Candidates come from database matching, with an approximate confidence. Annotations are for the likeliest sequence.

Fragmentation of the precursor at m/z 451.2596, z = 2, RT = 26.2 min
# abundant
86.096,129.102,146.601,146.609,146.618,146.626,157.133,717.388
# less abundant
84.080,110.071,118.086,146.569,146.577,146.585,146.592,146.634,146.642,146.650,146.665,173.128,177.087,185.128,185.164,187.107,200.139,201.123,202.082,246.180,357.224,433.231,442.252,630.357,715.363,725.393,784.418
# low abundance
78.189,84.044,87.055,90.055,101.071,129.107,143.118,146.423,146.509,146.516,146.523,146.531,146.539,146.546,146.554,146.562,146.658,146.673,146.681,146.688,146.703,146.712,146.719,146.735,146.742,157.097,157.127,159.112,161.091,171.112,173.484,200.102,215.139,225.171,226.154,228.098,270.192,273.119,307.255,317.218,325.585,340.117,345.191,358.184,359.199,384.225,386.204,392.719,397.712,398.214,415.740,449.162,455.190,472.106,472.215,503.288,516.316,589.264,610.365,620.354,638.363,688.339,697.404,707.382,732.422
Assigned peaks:
ion	m/z
y1+ +V	118.09
y2+ +K	246.18
y3+ +A	317.22
y5+ +AQ	516.32
y6+ +N	630.36
y7+ +S	717.39
y7++	359.20
y8++ +L	415.74
b2+ +AL	185.13
b4+ +SN	386.20
b8++	392.72
a2+	157.13
precursor-H2O++	442.25
internal-SNA	273.12
immonium Q-NH3	84.04
immonium K-NH3	84.08
immonium L/I	86.10
immonium N	87.06
immonium Q	101.07
Candidate sequences:
  ALSNAQAKV, near certain, 99%
Mods: none
Calculated monoisotopic mass: 900.5029 Da
Explained intensity: 33%
Backbone bonds with an ion: 7 of 8
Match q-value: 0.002
Protein: Angiomotin (AMOT, Q4VCS5)
Residues: 578-586

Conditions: Biological source: Homo sapiens. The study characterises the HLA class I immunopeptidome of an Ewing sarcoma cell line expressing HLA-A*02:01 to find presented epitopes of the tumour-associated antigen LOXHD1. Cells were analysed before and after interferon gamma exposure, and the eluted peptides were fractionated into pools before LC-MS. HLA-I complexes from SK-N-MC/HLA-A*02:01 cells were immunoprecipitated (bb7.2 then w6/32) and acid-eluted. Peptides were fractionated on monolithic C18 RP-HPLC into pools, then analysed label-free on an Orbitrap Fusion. Sample conditions: run type: fraction series; strain: SK-N-MC expressing HLA-A*02:01; material: cells; health: Ewing sarcoma; treatment: interferon gamma; dose: 100 IU/mL; time: 24 h; extract: HLA class I peptides (bb7.2 immunoprecipitation); fraction: 9. Protease: none. The measurements used Orbitrap Fusion as the mass spectrometer and HCD for fragmentation.